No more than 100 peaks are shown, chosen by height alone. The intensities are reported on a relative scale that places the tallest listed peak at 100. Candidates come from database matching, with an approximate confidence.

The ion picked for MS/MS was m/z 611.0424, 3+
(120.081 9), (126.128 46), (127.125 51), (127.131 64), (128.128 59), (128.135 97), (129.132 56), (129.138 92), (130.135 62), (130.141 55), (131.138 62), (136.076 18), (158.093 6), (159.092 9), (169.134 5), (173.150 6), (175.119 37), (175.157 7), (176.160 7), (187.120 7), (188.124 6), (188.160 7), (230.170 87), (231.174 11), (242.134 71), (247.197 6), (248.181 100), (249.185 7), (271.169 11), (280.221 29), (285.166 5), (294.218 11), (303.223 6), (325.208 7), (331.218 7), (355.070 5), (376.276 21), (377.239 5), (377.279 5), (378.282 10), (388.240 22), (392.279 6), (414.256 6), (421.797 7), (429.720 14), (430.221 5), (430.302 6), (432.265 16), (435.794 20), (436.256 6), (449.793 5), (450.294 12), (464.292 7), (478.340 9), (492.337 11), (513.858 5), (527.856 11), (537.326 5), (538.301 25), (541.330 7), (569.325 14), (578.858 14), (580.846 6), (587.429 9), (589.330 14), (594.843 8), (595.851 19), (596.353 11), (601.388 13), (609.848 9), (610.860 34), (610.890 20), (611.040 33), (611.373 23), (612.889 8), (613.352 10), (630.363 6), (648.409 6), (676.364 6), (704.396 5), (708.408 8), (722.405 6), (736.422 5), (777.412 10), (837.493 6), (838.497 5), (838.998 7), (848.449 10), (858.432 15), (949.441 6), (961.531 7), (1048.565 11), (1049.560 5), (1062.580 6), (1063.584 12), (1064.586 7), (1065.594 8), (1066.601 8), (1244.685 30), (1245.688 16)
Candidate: [TMT6plex]-K[TMT6plex]PVSLATSAETLR
Probability: 99%
Competing matches: nothing close
Modified residues: a TMT 6/10/11-plex tag on the N-terminus and a TMT 6/10/11-plex tag on K1 | Precursor mass error: +4.0 ppm | Matched intensity: 56% | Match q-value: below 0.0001 | Protein's organism: Mus musculus | Observed mass: 1830.105 Da | Order not shown by the fragments: P2-V3, A9-L12
Marked peaks: 126.128 -> reporter; 127.125 -> reporter; 127.131 -> reporter; 128.128 -> reporter; 128.135 -> reporter; 129.132 -> reporter; 129.138 -> reporter; 130.135 -> reporter; 130.141 -> reporter; 131.138 -> reporter; 158.093 -> y1-NH3; 175.119 -> y1; 230.170 -> whole tag; 231.174 -> whole tag iso1; 294.218 -> b1^2; 392.279 -> b3^2; 435.794 -> b4^2; 492.337 -> b5^2; 527.856 -> b6^2; 587.429 -> b1; 589.330 -> y5; 611.040 -> prec^3; 611.373 -> prec^3 iso1; 612.889 -> b8-H2O^2; 648.409 -> b9-H2O^2; 676.364 -> y6; 777.412 -> y7; 848.449 -> y8; 961.531 -> y9; 1048.565 -> y10; 1049.560 -> y10 iso1; 1244.685 -> y12; 1245.688 -> y12 iso1

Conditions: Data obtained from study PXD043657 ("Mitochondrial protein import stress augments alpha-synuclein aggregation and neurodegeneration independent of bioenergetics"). The analysed material came from Mus musculus. Sample details: material: spinal cord, Triton X-100 insoluble fraction; extract: 0.5% Triton X-100 insoluble fraction. Enzyme: trypsin. Data acquired on Orbitrap Fusion Lumos.